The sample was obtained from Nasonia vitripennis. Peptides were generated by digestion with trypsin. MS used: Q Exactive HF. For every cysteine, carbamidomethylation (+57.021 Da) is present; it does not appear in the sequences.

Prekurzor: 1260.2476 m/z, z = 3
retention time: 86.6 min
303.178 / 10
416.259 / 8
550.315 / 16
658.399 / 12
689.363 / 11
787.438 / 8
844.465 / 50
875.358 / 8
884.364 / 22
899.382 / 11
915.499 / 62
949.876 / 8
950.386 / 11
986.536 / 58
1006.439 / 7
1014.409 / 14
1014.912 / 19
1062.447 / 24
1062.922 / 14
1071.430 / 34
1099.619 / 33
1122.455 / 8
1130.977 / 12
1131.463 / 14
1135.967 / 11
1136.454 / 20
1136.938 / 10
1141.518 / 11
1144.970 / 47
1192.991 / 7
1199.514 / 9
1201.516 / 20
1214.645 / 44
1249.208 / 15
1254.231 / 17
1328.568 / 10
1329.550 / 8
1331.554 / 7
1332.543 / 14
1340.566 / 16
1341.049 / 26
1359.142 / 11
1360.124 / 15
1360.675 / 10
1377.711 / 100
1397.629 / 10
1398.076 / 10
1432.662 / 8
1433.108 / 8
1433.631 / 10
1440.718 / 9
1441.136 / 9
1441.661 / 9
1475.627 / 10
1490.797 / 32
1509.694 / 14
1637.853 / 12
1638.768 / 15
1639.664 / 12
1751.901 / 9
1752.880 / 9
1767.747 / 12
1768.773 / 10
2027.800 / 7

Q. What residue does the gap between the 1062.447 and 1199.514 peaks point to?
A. The spacing comes out at 137.067. That corresponds to histidine (H), residue mass 137.059.

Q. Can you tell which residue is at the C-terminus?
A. Arginine, written R.

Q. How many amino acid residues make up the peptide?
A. It contains 30 residues.

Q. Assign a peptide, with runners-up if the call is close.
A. EIDFQEHYHEFYEMENFIYDLAAGENKIQR
Posterior probability: 0.99
Runners-up: none

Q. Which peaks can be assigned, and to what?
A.
ion	m/z
y(2)	303.178
y(3)	416.259
y(10)^2	550.315
y(5)	658.399
y(12)^2	689.363
y(6)	787.438
y(7)	844.465
b(13)-H2O^2	875.358
b(13)^2	884.364
b(7)	899.382
y(8)	915.499
b(14)^2	949.876
y(9)	986.536
b(15)^2	1014.409
b(15)^2 iso1	1014.912
b(8)	1062.447
b(16)-NH3^2	1062.922
b(16)^2	1071.430
y(10)	1099.619
b(17)-H2O^2	1135.967
b(17)-NH3^2	1136.454
b(17)^2	1144.970
b(18)-NH3^2	1192.991
b(9)	1199.514
b(18)^2	1201.516
y(11)	1214.645
parent-H2O^3	1254.231
b(10)	1328.568
b(20)-H2O^2	1331.554
b(20)^2	1340.566
y(22)^2	1359.142
y(12)-NH3	1360.675
y(12)	1377.711
b(11)	1475.627
y(13)	1490.797
y(14)	1637.853
y(15)	1751.901
b(13)	1767.747
y(28)^2	1768.773
b(15)	2027.800

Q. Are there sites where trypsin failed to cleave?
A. 1 skipped, after K27.